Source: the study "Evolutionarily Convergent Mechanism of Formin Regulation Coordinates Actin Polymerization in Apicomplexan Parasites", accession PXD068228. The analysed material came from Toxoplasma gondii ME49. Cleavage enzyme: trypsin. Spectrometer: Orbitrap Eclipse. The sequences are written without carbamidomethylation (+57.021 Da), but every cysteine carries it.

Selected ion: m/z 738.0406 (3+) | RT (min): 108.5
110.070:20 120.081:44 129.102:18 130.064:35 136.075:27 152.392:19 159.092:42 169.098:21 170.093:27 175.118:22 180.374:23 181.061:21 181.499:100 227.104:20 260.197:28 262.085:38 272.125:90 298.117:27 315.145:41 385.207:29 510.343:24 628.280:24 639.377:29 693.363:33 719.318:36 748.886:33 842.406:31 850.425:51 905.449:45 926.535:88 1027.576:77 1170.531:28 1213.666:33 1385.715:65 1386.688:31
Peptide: GDVLQWQGDWTSTVEHILK, probability 0.99
Molecular formula: C100H150N26O31 | Calculated monoisotopic mass: 2211.0960 Da | Explained intensity: 57% | Bond coverage: 10 of 18 | Protein match: LYAR-type C2HC zinc finger protein (TGME49_223668, S8F097) | Residues: 137-155 | Species: Toxoplasma gondii
Identified fragments: 110.070 immonium H; 129.102 y1-18; 159.092 immonium W; 260.197 y2; 272.125 b3; 315.145 internal QW; 385.207 b4; 510.343 y4; 639.377 y5; 693.363 y12^2; 748.886 y13-17^2; 850.425 y14^2; 905.449 y15-18^2; 926.535 y8; 1027.576 y9; 1213.666 y10; 1385.715 y12